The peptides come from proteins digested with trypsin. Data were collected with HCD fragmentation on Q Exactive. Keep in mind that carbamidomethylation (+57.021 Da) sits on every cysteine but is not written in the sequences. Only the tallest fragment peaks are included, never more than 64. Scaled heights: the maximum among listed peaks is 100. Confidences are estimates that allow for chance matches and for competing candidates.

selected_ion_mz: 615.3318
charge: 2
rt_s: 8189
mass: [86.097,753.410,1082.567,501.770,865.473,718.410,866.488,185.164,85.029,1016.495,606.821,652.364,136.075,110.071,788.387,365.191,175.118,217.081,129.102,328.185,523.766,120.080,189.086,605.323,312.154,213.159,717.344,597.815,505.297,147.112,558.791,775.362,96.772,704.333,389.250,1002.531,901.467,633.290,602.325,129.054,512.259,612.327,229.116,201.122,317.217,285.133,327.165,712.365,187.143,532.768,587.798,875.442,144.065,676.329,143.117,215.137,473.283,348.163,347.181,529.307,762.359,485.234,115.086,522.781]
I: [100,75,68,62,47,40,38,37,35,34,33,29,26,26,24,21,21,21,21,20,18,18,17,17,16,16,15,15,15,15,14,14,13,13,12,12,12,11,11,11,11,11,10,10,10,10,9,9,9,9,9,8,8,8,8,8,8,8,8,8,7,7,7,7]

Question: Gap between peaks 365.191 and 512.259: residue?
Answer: The interval measures 147.068 and matches phenylalanine (F), residue mass 147.068.

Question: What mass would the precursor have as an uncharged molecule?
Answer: 1228.649 Da, i.e. (m/z − 1.00728) × 2.

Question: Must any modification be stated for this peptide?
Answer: Negative.

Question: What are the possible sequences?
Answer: LNHFLTDITR
Estimated probability: 0.99

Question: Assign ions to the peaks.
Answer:
m/z 86.097: imm L/I
m/z 110.071: imm H
m/z 120.080: imm F
m/z 175.118: y1
m/z 347.181: b3-H2O
m/z 348.163: b3-NH3
m/z 365.191: b3
m/z 389.250: y3
m/z 501.770: y8++
m/z 512.259: b4
m/z 558.791: y9++
m/z 605.323: y5
m/z 606.821: prec-NH3++
m/z 718.410: y6
m/z 865.473: y7
m/z 1002.531: y8